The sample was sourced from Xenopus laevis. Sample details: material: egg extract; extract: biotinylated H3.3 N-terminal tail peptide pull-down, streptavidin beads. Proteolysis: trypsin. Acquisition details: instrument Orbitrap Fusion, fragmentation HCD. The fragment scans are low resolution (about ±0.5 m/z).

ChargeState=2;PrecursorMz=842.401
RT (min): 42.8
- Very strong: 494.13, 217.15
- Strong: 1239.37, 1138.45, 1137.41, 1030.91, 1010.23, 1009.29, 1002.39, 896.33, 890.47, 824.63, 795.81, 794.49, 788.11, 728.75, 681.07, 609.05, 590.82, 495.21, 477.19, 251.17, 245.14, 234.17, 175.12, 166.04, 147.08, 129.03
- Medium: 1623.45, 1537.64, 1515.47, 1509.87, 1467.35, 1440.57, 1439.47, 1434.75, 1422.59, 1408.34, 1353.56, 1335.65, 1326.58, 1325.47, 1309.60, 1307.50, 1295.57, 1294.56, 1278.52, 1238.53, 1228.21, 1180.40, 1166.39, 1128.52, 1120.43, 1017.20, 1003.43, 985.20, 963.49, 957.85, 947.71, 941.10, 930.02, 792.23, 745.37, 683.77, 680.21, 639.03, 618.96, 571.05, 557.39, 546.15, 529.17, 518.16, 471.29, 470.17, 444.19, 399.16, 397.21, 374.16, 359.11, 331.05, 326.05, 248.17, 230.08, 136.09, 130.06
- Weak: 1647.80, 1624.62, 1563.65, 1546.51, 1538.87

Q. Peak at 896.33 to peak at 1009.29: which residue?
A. Gap of 112.96 observed, consistent with residue mass 113.08 for leucine or isoleucine (L/I).

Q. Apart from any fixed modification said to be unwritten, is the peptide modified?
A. No reportable modification.

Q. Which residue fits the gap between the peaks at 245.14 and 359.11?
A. Difference 113.97, in line with asparagine (N) (residue mass 114.04).

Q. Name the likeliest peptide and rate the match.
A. MLNSTQLESGEPYSK, confident

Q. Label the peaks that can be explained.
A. 129.03 (y1-H2O); 136.09 (immonium Y); 147.08 (y1); 217.15 (a2); 234.17 (y2); 245.14 (b2); 331.05 (a3); 359.11 (b3); 397.21 (y3); 477.19 (y4-NH3); 494.13 (y4); 495.21 (y4+i); 529.17 (b5-H2O); 680.21 (y6); 788.11 (b7); 896.33 (y8); 1009.29 (y9); 1120.43 (y10-NH3); 1137.41 (y10); 1138.45 (y10+i); 1238.53 (y11); 1307.50 (y12-H2O); 1325.47 (y12); 1422.59 (y13-NH3 or a13); 1439.47 (y13); 1537.64 (b14)

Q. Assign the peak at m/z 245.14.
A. The m/z 245.14 peak is b2, meaning the first 2 residues (ML), charge 1+.

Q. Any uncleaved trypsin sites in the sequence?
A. Zero.